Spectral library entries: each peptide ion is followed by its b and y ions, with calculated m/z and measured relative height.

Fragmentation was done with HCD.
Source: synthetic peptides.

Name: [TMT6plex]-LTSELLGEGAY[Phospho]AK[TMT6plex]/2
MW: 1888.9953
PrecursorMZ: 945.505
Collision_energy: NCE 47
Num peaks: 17
343.254 799 b1
376.276 529 y1
444.302 460 b2
447.313 300 y2
531.334 410 b3
660.377 999 b4
690.343 50 y3
761.380 30 y4
773.461 360 b5
818.401 80 y5
886.545 100 b6
943.566 60 b7
1004.465 40 y7
1072.609 40 b8
1117.549 20 y8
1129.630 40 b9
1200.667 10 b10

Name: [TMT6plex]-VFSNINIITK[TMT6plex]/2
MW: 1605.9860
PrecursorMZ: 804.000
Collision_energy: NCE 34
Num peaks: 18
329.239 999 b1
376.276 549 y1
476.307 440 b2
477.323 789 y2
563.339 240 b3
590.407 609 y3
677.382 420 b4
703.492 180 y4
790.466 410 b5
817.534 569 y5
904.509 410 b6
930.619 150 y6
1017.593 350 b7
1044.661 120 y7
1130.677 250 b8
1131.693 330 y8
1231.725 90 b9
1278.762 420 y9

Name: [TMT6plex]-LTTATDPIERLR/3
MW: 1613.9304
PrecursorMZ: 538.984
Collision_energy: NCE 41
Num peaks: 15
175.119 140 y1
287.177 20 y4^2+
288.203 40 y2
343.254 110 b1
343.719 30 y5^2+
392.245 999 y6^2+
444.302 110 b2
545.350 130 b3
573.347 50 y4
616.387 90 b4
636.849 20 y11^2+
686.431 30 y5
717.434 40 b5
783.484 70 y6
832.461 250 b6

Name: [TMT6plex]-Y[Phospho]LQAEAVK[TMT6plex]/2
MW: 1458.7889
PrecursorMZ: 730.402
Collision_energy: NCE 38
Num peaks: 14
376.276 999 y1
473.200 729 b1
475.344 330 y2
546.381 440 y3
586.284 270 b2
675.424 250 y4
714.343 410 b3
746.461 310 y5
785.380 210 b4
874.520 140 y6
914.422 320 b5
985.459 250 b6
987.604 140 y7
1084.528 140 b7

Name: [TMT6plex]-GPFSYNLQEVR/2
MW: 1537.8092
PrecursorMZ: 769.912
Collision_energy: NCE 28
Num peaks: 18
175.119 450 y1
274.187 999 y2
287.192 450 b1
403.230 60 y3
531.313 170 b3
618.345 190 b4
626.820 60 y10^2+
644.373 60 y5
758.416 90 y6
781.408 140 b5
895.451 300 b6
921.479 90 y7
1008.511 250 y8
1136.594 180 b8
1155.579 30 y9
1252.632 300 y10
1265.636 490 b9
1364.705 180 b10

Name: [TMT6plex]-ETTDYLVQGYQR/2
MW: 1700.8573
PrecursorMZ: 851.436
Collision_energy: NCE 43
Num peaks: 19
175.119 360 y1
303.178 60 y2
359.213 320 b1
460.260 110 b2
466.241 50 y3
523.262 120 y4
561.308 80 b3
651.321 90 y5
676.335 999 b4
750.389 90 y6
839.398 480 b5
863.473 30 y7
952.482 280 b6
1026.537 340 y8
1051.551 60 b7
1141.564 40 y9
1179.609 20 b8
1242.611 30 y10
1343.659 50 y11

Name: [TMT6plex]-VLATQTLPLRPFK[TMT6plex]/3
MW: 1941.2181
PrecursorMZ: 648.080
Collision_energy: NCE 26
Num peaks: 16
310.702 85 y3^2+
329.239 965 b1
376.276 203 y1
442.323 339 b2
493.821 237 y6^2+
513.360 322 b3
550.363 186 y7^2+
600.887 102 y8^2+
620.397 880 y3
661.922 965 b10^2+
664.916 135 y9^2+
715.440 390 y10^2+
750.959 491 y11^2+
807.501 999 y12^2+
843.514 135 b6
956.598 271 b7

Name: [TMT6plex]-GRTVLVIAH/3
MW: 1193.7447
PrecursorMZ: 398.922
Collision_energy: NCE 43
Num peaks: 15
156.077 999 y1
222.150 50 b2^2+
227.114 130 y2
272.674 110 b3^2+
287.192 20 b1
322.208 200 b4^2+
340.198 20 y3
378.750 300 b5^2+
428.284 100 b6^2+
443.293 30 b2
484.826 20 b7^2+
544.340 20 b3
643.409 110 b4
756.493 210 b5
855.561 60 b6

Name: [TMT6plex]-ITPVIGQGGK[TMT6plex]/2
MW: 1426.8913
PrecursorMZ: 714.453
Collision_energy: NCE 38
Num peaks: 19
343.254 999 b1
376.276 150 y1
433.297 170 y2
444.302 929 b2
490.319 420 y3
492.806 40 y8^2+
541.355 20 b3
543.329 30 y9^2+
618.377 170 y4
640.423 380 b4
675.399 839 y5
753.507 210 b5
788.483 490 y6
810.529 80 b6
887.551 100 y7
938.587 50 b7
984.604 729 y8
995.609 30 b8
1085.652 320 y9